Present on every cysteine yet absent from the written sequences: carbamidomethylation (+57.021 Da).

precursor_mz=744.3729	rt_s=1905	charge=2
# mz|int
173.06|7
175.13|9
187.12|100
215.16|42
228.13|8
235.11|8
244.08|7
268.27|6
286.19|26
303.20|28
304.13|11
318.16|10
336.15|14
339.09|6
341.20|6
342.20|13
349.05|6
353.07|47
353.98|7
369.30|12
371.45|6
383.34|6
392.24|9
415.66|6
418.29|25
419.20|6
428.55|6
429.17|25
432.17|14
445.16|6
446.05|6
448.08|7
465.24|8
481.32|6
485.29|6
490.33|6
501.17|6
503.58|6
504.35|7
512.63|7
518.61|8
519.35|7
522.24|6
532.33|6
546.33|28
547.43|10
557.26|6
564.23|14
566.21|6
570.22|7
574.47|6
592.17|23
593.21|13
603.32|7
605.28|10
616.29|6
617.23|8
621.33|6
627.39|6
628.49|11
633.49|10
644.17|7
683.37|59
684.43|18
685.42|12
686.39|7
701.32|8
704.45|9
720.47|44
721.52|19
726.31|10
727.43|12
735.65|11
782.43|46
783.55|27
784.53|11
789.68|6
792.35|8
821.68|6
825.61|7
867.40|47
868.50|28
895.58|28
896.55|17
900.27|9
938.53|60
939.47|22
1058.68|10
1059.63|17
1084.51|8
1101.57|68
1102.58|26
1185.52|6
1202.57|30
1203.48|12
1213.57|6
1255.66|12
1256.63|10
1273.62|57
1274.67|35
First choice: TIATYAFSNTN[Deamidated]GVK
Conf.: almost certain
Other candidates: -
Elemental formula: C66H102N16O23; Monoisotopic mass: 1486.7304 Da; Matched intensity: 49%; Bond coverage: 9 of 13; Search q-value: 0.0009; Measured neutral mass: 1486.731 Da; Order not shown by the fragments: T1-I2, S8-N9, G12-K14
Assignments: {"a2+": 187.12, "y10+": 1101.57, "y9+": 938.53, "y12+": 1273.62, "y8+": 867.40, "y7+": 720.47, "b2+": 215.16, "y12+ isotope": 1274.67, "y11+": 1202.57, "y3+": 303.20, "y8+ isotope": 868.50, "y10+ isotope": 1102.58, "b3+": 286.19, "y4+": 418.29, "y9+ isotope": 939.47, "y7+ isotope": 721.52, "b4-H2O+": 369.30, "y12-H2O+": 1255.66, "y11+ isotope": 1203.48, "p-H2O++": 735.65, "y12-H2O++": 628.49, "y2-H2O+": 228.13, "y10-NH3+": 1084.51, "y5+": 519.35, "b6-H2O+": 603.32, "y4+ isotope": 419.20, "b5-H2O+": 532.33, "b3-H2O+": 268.27, "y6-NH3+": 616.29, "b6+": 621.33, "a5+": 522.24}

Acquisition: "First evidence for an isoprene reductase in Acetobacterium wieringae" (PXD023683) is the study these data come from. The sample: organism: enrichment culture (Acetobacterium wieringae and Comamonas sp.); material: cells; medium: H2/bicarbonate minimal medium; treatment: isoprene; time: 10 days. Digestion was done with trypsin. How were the spectra acquired? On Orbitrap Fusion Lumos, using HCD. Fragment m/z values are accurate only to about 0.5.